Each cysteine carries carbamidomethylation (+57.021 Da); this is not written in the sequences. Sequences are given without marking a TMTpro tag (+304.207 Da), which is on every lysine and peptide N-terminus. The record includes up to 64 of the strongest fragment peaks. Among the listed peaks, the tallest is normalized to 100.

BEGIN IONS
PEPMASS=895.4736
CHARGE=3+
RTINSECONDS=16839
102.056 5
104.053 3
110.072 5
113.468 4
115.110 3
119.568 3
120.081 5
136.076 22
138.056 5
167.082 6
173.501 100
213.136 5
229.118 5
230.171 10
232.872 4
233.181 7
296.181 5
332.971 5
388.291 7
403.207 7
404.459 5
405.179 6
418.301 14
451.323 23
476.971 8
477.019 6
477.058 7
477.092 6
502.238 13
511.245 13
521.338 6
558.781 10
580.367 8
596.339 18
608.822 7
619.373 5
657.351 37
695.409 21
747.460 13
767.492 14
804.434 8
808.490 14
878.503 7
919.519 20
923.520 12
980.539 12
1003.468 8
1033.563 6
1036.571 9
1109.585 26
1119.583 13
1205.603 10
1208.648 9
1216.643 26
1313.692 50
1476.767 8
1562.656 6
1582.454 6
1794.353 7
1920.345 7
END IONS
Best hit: YQVLDGEVYPPSVEQASVLMR (very high, 99%)
Mass error: +5.1 ppm; Cleavages seen: 11 of 20; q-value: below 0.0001; Species: Mus musculus; Order taken from the database: Y1-Q2, S12-E14, Q15-R21
Marked peaks: y12 (1313.692) | y12 2+ (657.351) | y11 (1216.643) | b7 (1109.585) | immonium Y (136.076) | b3 (695.409) | b2 (596.339) | b4 (808.490) | y10 (1119.583) | b5 (923.520) | b6 (980.539) | b8 (1208.648) | y13 (1476.767) | y7 (804.434) | y11 2+ (608.822) | immonium E (102.056) | immonium M (104.053)

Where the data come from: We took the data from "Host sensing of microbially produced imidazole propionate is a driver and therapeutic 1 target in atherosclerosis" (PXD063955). Species: Mus musculus. Proteins were subjected to digestion with trypsin. These are HCD spectra acquired on Orbitrap Fusion.